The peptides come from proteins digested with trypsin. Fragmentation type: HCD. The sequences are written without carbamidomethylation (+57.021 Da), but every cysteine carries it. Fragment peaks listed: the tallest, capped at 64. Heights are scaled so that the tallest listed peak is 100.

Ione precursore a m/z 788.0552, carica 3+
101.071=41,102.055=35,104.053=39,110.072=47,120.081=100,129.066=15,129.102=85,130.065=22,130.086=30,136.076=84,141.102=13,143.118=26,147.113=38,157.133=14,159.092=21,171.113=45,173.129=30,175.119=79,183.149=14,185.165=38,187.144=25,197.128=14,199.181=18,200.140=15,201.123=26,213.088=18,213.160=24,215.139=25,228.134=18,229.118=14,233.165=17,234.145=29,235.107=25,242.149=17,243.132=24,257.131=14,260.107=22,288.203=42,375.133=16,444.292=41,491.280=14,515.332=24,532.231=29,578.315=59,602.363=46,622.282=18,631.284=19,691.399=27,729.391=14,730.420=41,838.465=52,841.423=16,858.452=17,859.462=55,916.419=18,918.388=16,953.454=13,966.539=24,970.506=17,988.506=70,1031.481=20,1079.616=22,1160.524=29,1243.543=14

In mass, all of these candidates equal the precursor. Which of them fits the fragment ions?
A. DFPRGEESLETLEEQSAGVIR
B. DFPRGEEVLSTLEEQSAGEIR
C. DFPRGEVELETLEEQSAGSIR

A. Compare the matched b and y ions: 12 for A, 2 for B and 2 for C.

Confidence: confident, 99%
Ions assigned:
120.081 → immonium F
175.119 → y1
988.506 → y9
859.462 → y8
602.363 → y6
288.203 → y2
730.420 → y7
101.071 → immonium Q
444.292 → y4
102.055 → immonium E
1160.524 → b10
235.107 → a2
515.332 → y5
1031.481 → b9
631.284 → b11 2+
622.282 → b11-H2O 2+
228.134 → internal AGV
918.388 → b8